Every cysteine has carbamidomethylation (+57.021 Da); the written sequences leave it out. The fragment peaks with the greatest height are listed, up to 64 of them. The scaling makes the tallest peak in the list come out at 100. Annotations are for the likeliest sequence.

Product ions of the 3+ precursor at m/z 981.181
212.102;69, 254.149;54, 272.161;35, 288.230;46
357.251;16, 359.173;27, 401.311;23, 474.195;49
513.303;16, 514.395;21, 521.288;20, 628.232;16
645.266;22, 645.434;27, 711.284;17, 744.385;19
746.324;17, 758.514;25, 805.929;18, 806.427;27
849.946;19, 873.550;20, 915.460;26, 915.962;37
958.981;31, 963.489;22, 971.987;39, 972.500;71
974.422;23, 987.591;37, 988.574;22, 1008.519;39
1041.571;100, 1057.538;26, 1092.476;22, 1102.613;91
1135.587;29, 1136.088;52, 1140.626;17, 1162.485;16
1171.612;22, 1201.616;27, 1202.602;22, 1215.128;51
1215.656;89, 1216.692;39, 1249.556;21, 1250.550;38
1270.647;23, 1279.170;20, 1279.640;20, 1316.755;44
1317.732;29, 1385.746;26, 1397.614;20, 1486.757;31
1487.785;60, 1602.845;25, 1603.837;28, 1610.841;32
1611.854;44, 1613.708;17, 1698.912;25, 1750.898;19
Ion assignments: {"1057.538": "y8+", "1201.616": "y10+ +GS", "1611.854": "y14+", "806.427": "y14++", "849.946": "y15++ +S", "915.460": "y16++ +M", "958.981": "y17++ +S", "1008.519": "y18++ +V", "1136.088": "y21++ +GVV", "1171.612": "y22++ +A", "1215.128": "y23++ +S", "1279.170": "y24++ +Q", "272.161": "b3+ +ISA", "513.303": "b5+ +LQ", "1270.647": "y24-NH3++", "254.149": "b3-H2O+", "1610.841": "b17-NH3+", "915.962": "y16++ isotope"}
Interpretation: ISALQSAGVVVSMSPAQ[+0.9840]LGSTIYKEFEK
Estimated probability: 75%
Next best: none of these, 25%
Precursor neutral mass: 2940.521 Da

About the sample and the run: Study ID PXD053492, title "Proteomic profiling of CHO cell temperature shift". Taxonomy: Cricetulus griseus. Recorded for this sample: strain: CHO-K1 (monoclonal antibody producing); material: cells; medium: SFM-II; treatment: 37 °C (no shift). Proteins were cut into peptides with trypsin. How were the spectra acquired? On Orbitrap Eclipse, using HCD.